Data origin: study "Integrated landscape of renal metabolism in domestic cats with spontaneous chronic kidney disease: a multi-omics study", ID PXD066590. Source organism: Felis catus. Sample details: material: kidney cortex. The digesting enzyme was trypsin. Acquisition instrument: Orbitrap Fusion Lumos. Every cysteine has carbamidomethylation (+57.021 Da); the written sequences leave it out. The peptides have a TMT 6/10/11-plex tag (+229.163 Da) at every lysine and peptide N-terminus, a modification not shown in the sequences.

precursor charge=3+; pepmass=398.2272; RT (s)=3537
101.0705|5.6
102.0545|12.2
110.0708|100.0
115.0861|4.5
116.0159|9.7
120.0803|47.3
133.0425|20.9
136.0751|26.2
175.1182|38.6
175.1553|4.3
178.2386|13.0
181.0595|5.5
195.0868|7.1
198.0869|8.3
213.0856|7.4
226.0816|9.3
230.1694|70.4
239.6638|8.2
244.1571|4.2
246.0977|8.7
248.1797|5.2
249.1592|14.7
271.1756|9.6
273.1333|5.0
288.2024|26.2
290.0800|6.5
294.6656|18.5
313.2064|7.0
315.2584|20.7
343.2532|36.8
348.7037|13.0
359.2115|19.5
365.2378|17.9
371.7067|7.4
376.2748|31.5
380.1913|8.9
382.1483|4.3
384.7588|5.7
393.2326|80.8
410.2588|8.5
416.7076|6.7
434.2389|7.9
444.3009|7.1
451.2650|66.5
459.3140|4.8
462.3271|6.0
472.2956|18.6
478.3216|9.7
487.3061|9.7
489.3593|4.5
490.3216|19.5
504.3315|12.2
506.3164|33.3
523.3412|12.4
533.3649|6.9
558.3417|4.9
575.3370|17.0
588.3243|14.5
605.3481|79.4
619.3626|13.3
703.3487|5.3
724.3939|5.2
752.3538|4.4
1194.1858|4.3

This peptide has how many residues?
It has 7 residues.

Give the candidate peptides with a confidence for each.
IFDHYIR [confident]

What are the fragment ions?
- y1, 175.1182
- y2, 288.2024
- y3, 451.2650
- y4, 588.3243
- y4++, 294.6656
- y5, 703.3487
- b1, 343.2532
- b2, 490.3216
- b3, 605.3481
- b4++, 371.7067
- y2-NH3, 271.1756
- y3-NH3, 434.2389
- y6-H2O++, 416.7076
- b4-H2O, 724.3939
- a1, 315.2584
- a2, 462.3271
- Imm-H, 110.0708
- Imm-F, 120.0803
- Imm-Y, 136.0751
- tag ion, 230.1694